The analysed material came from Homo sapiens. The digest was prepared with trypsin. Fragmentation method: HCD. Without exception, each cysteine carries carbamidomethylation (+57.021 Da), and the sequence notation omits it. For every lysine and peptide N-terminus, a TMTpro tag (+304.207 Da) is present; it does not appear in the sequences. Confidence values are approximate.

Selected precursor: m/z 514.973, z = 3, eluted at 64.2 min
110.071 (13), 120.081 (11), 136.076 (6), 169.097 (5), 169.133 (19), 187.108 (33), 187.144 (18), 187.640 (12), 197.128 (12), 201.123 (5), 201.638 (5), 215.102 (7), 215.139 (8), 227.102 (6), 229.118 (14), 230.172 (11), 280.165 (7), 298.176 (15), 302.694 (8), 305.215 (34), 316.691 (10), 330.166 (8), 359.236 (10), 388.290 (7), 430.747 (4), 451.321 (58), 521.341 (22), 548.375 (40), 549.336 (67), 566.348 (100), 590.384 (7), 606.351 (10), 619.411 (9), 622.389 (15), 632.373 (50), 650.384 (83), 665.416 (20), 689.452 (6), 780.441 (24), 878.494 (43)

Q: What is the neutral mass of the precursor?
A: The calculation (m/z − 1.00728) × 3 returns 1541.897 Da.

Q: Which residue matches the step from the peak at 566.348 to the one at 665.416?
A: The interval measures 99.068 and matches valine (V), residue mass 99.068.

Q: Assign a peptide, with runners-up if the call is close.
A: PFTIDVDK, probability 99%

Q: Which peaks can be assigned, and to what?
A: 120.081 is imm F, 187.108 is int DV-CO, 187.144 is int TI-CO, 197.128 is int TI-H2O, 201.123 is int ID-CO, 215.102 is int DV, 215.139 is int TI, 229.118 is int ID, 305.215 is tag ion, 330.166 is int TID, 451.321 is y1, 521.341 is a2, 549.336 is b2, 566.348 is y2, 622.389 is a3, 632.373 is b3-H2O, 650.384 is b3, 665.416 is y3, 780.441 is y4, 878.494 is b5

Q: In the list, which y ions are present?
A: y1, y2, y3 and y4.

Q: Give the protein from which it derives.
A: Kinesin-like protein KIF20A (KIF20A, O95235), residues 725 to 732.

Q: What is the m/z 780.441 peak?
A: The signal at m/z 780.441 corresponds to y4, namely the last 4 residues (DVDK), charge 1+.